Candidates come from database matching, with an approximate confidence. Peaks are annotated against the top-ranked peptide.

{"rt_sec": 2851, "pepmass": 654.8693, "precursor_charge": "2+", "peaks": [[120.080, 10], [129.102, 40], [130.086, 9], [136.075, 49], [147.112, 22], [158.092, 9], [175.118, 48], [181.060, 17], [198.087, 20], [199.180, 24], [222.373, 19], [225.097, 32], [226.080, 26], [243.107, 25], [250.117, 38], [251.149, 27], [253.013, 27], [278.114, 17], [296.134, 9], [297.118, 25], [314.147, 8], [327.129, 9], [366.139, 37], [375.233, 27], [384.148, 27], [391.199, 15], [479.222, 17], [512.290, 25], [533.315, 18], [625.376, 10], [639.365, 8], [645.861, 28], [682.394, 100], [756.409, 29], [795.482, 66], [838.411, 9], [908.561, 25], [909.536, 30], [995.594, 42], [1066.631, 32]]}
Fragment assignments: y1 175.118, y3 375.233, y4 512.290, y5 625.376, y6 682.394, y7 795.482, y8 908.561, y9 995.594, y10 1066.631, b2 243.107, b3 314.147, y1-NH3 158.092, b2-H2O 225.097, b2-NH3 226.080, b3-H2O 296.134, b3-NH3 297.118, b4-NH3 384.148, p-H2O++ 645.861, int(LH) 251.149
Rank 1: QNASLLGLHSIR (0.99)
Modified residues: none
Chemical formula: C56H97N19O17
Mass error: -5.3 ppm
Explained intensity: 56%
Bonds covered: 9 of 11
From protein: tRNA (cytosine(72)-C(5))-methyltransferase NSUN6 (Nsun6, Q7TS68)
Taxon: Mus musculus
Measured neutral mass: 1307.724 Da

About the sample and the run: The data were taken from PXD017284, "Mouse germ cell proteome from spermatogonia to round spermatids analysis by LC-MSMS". Sample species: Mus musculus. Experimental condition: material: male germ cells; fraction: fraction 5. Cleavage enzyme: trypsin. Instrument: Q Exactive HF (fragmentation by HCD).